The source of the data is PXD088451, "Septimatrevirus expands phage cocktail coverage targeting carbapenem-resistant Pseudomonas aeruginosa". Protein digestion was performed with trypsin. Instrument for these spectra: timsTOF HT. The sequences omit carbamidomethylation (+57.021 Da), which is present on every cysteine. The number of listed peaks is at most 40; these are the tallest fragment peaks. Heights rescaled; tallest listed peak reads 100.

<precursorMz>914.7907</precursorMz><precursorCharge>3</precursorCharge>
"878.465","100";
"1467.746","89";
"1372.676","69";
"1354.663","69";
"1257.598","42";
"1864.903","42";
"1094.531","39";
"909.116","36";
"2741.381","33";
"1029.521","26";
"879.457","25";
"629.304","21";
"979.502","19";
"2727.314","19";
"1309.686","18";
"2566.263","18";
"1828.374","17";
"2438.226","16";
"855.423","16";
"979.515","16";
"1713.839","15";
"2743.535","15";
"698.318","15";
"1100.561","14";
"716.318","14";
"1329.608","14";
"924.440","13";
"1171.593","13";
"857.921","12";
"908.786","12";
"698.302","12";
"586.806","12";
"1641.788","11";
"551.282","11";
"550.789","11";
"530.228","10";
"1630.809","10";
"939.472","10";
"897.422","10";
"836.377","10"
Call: SAEQGGSVSLLAANSIYDTPGTFELSK
Reliability: high
PTMs: none | Error: +3.9 ppm | Matched intensity: 71% | Bonds covered: 10 of 26 | Neutral mass: 2741.350 Da | Stretches of unproven order: S1-G6, S7-V8, S9-L11, N14-S15, P20-K27
Peaks accounted for: y8 878.465; y9 979.515; y10 1094.531; y11 1257.598; y11^2+ 629.304; y16 1713.839; b6 530.228; b8 716.318; b11 1029.521; b12 1100.561; b13 1171.593; b15 1372.676; b19 1864.903; y24-NH3 2438.226; y25-H2O 2566.263; b8-H2O 698.318; b15-H2O 1354.663; b16-H2O 1467.746; b17-H2O 1630.809; parent-H2O^3+ 908.786; parent-NH3^3+ 909.116